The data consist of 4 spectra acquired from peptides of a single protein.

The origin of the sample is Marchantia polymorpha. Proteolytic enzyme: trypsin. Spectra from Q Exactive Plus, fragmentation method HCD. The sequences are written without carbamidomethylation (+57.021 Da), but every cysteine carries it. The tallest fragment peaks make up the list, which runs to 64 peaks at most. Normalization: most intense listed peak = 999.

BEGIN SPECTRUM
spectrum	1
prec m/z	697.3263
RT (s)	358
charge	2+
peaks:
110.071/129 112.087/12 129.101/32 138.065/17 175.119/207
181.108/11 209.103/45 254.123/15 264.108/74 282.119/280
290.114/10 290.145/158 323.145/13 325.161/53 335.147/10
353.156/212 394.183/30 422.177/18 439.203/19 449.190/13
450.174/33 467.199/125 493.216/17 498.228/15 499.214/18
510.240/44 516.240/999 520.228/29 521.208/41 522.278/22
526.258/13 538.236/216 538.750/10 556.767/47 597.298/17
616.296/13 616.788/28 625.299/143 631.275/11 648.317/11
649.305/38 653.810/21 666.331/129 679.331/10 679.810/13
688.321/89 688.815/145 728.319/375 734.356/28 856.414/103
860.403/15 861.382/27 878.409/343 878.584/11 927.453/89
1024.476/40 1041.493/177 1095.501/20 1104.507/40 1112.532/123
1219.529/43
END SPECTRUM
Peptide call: SGHANAKPDPEDR [0.99]
Assignments:
* 516.24 = y4
* 728.32 = y6
* 878.41 = b9
* 282.12 = b3
* 538.24 = b6
* 353.16 = b4
* 175.12 = y1
* 1041.49 = y9
* 290.15 = y2
* 688.82 = p-NH3^2+
* 625.30 = y11^2+
* 666.33 = b7
* 110.07 = imm(H)
* 467.20 = b5
* 1112.53 = y10
* 856.41 = y7
* 927.45 = y8
* 688.32 = p-H2O^2+
* 264.11 = b3-H2O
* 325.16 = a4
* 556.77 = y10^2+
* 209.10 = int(HA)
* 510.24 = a6
* 1219.53 = b12
* 521.21 = b6-NH3
* 1024.48 = y9-NH3
* 1104.51 = b11
* 649.31 = b7-NH3
* 450.17 = b5-NH3
* 394.18 = int(HANA)
* 520.23 = b6-H2O
* 616.79 = y11-NH3^2+
* 861.38 = b9-NH3
* 653.81 = y12^2+
* 1095.50 = y10-NH3
* 439.20 = a5
* 499.21 = y4-NH3
* 498.23 = y4-H2O
* 860.40 = b9-H2O
* 254.12 = a3
* 323.15 = int(HAN)
* 449.19 = b5-H2O
* 616.30 = y11-H2O^2+
* 112.09 = imm(R-NH3)
* 648.32 = b7-H2O
* 181.11 = int(HA-CO)
* 335.15 = b4-H2O

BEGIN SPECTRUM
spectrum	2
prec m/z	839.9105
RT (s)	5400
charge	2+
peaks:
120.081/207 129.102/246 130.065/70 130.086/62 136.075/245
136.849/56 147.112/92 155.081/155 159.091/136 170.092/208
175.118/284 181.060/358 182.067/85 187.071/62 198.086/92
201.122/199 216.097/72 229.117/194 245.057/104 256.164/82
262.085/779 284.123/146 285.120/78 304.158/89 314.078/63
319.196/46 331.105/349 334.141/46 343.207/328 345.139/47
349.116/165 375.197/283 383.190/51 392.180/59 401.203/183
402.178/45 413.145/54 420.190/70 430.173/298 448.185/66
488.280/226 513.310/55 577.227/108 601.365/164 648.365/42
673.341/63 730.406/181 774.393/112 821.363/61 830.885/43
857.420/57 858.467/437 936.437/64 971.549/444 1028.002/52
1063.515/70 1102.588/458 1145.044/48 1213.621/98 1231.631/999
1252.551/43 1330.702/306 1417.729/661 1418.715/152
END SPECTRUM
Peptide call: NM(ox)SVEMLQELLAER [0.99]
Assignments:
* 1231.63 = y10
* 262.09 = b2
* 1417.73 = y12
* 1102.59 = y9
* 971.55 = y8
* 858.47 = y7
* 331.11 = b3-H2O
* 1330.70 = y11
* 430.17 = b4-H2O
* 175.12 = y1
* 375.20 = y3
* 488.28 = y4
* 201.12 = int(VE-CO)
* 229.12 = int(VE)
* 730.41 = y6
* 349.12 = b3
* 601.37 = y5
* 577.23 = b5
* 245.06 = b2-NH3
* 1213.62 = y10-H2O
* 198.09 = b2-CH4SO
* 304.16 = y2
* 285.12 = b3-CH4SO
* 420.19 = a4
* 448.19 = b4
* 334.14 = int(M(ox)SV)

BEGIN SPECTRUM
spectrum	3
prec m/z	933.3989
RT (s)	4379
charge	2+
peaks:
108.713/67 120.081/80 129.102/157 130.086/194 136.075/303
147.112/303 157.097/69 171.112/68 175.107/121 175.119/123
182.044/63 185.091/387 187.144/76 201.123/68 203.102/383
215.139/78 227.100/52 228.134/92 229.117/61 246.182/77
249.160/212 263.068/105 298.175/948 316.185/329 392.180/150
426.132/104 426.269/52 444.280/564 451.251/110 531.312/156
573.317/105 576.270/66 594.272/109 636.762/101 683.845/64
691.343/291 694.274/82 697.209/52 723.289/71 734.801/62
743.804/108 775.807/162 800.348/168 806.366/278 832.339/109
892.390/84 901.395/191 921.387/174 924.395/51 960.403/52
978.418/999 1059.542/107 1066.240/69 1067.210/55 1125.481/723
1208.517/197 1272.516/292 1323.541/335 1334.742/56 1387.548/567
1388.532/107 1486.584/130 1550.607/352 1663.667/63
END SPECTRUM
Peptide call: TTLYDM(ox)FGDDCSPTVK [0.99]
Assignments:
* 978.42 = y9
* 298.18 = b3-H2O
* 1125.48 = y10
* 1387.55 = y12
* 444.28 = y4
* 185.09 = b2-H2O
* 203.10 = b2
* 1550.61 = y13
* 1323.54 = y12-CH4SO
* 316.19 = b3
* 147.11 = y1
* 136.08 = imm(Y)
* 1272.52 = y11
* 691.34 = y6
* 806.37 = y7
* 1208.52 = y11-CH4SO
* 130.09 = y1-NH3
* 901.40 = p-CH4SO^2+
* 921.39 = y8
* 800.35 = y14-CH4SO^2+
* 775.81 = y13^2+
* 129.10 = y1-H2O
* 531.31 = y5
* 392.18 = int(LYD)
* 175.11 = a2
* 832.34 = y14^2+
* 594.27 = b5
* 743.80 = y13-CH4SO^2+
* 263.07 = int(DM(ox))
* 426.13 = int(YDM(ox))
* 636.76 = y11^2+
* 694.27 = y12^2+
* 120.08 = imm(F)
* 215.14 = int(TL)
* 246.18 = y2
* 187.14 = int(TL-CO)
* 723.29 = b6-H2O
* 201.12 = int(TV)
* 576.27 = b5-H2O
* 960.40 = y9-H2O
* 426.27 = y4-H2O
* 924.40 = p-H2O^2+

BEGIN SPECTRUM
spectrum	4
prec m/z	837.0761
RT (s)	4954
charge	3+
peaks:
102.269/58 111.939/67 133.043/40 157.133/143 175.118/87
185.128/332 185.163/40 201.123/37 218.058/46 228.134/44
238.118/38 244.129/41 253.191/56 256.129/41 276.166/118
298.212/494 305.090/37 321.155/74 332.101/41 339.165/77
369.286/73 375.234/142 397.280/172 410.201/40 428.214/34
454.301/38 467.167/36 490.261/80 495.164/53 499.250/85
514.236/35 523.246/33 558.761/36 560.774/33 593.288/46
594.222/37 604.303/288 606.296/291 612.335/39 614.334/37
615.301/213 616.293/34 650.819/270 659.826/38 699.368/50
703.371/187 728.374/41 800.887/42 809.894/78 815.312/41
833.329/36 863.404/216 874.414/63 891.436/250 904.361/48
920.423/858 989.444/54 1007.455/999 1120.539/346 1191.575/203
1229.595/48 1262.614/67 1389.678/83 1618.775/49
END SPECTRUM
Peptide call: ALLVGCNYPGTTAALSGCVNDVTR [0.99]
Assignments:
* 1007.46 = y9
* 920.42 = y8
* 298.21 = b3
* 1120.54 = y10
* 185.13 = b2
* 604.30 = y5
* 891.44 = b8
* 863.40 = y7
* 1191.58 = y11
* 703.37 = y6
* 397.28 = b4
* 157.13 = a2
* 375.23 = y3
* 276.17 = y2
* 175.12 = y1
* 499.25 = int(PGTTAA)
* 1389.68 = b14
* 490.26 = y4
* 809.89 = y16^2+
* 369.29 = a4
* 1262.61 = y12
* 874.41 = b8-NH3
* 989.44 = y9-H2O
* 495.16 = int(GCNY)
* 1618.78 = y16
* 1229.60 = b12-H2O
* 218.06 = int(GC)
* 800.89 = y16-H2O^2+
* 332.10 = int(GCN)
* 244.13 = int(TAA)
* 728.37 = b7
* 256.13 = int(PGT)
* 133.04 = imm(C(cam))
* 454.30 = b5
* 238.12 = int(PGT-H2O)
* 201.12 = int(LS)
* 614.33 = b6
* 305.09 = int(SGC)
* 428.21 = int(VNDV)
* 560.77 = y10^2+

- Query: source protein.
  Peptidase C14 caspase domain-containing protein (AXG93_237s1000, A0A176VKF0).

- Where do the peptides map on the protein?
  ALLVGCNYPGTTAALSGCVNDVTR (5-28), NMSVEMLQELLAER (185-198), TTLYDMFGDDCSPTVK (210-225), SGHANAKPDPEDR (287-299).

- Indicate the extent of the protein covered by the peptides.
  Covered residues: 67/389 (17%).